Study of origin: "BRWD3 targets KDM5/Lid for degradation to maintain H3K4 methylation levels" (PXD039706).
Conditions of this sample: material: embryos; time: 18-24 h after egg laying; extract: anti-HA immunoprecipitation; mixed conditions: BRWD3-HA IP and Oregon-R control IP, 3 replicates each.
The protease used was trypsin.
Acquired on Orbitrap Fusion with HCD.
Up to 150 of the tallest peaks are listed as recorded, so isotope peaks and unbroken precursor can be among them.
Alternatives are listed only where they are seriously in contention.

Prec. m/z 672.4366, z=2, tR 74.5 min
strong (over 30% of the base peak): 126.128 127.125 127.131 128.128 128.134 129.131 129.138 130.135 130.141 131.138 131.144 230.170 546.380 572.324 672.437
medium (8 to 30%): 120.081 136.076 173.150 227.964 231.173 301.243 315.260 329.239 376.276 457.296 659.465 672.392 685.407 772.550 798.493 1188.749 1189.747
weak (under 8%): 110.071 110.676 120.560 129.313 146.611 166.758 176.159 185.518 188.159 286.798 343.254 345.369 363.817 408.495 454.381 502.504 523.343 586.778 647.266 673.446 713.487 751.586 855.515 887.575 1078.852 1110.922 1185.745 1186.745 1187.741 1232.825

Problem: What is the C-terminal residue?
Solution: Lysine [K].

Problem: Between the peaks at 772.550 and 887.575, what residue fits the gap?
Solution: A difference of 115.025 is observed; it matches aspartate (D), residue mass 115.027.

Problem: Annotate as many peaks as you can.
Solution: [(376.276, "y1 +K[+229.1629]"), (546.380, "y3 +GL"), (659.465, "y4 +I"), (772.550, "y5 +L"), (887.575, "y6 +D"), (329.239, "b1 +[+229.1629]-V"), (457.296, "b2 +Q"), (572.324, "b3 +D"), (685.407, "b4 +L"), (798.493, "b5 +I"), (855.515, "b6 +G"), (301.243, "a1"), (672.437, "parent++"), (230.170, "tag ion"), (126.128, "reporter"), (127.125, "reporter"), (127.131, "reporter"), (128.128, "reporter"), (128.134, "reporter"), (129.131, "reporter"), (129.138, "reporter"), (130.135, "reporter"), (130.141, "reporter"), (131.138, "reporter"), (131.144, "reporter"), (231.173, "tag ion isotope")]

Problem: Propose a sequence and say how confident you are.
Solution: [+229.1629]-VQDLIGLK[+229.1629] (prob. 0.99)